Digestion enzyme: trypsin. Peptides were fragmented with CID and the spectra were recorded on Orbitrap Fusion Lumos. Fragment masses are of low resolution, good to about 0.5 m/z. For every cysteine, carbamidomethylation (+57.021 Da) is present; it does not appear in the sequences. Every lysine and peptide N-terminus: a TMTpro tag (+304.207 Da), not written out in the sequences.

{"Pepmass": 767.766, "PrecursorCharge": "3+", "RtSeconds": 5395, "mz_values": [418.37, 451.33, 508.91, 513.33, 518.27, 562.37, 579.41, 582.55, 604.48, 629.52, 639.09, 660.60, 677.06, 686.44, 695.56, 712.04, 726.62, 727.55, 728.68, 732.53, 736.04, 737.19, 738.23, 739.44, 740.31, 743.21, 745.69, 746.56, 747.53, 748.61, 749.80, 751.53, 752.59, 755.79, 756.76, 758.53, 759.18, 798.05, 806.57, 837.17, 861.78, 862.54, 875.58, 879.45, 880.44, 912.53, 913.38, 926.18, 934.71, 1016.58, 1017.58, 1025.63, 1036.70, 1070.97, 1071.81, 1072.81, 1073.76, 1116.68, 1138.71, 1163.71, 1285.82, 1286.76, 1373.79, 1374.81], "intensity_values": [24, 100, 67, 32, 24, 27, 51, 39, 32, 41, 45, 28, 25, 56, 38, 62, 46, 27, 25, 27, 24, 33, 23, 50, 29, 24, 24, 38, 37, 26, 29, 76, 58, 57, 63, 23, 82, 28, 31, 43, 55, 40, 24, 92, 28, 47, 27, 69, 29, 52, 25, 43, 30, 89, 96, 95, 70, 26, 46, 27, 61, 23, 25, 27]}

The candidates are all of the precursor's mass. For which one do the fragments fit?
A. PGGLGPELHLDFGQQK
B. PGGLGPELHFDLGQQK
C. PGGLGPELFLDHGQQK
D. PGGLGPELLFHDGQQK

D, peptide PGGLGPELLFHDGQQK.

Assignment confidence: 0.99
Assignments:
y1	451.33
y6++	508.91
b8++	513.33
y2-NH3	562.37
y2	579.41
b4	629.52
y8++	639.09
b5	686.44
y9++	695.56
b11++	712.04
b13++	798.05
y12++	837.17
y5	879.45
y5 13C	880.44
b7	912.53
b7 13C	913.38
b15++	926.18
y6	1016.58
y6 13C	1017.58
b8	1025.63
b9	1138.71
y7	1163.71
b10	1285.82
b10 13C	1286.76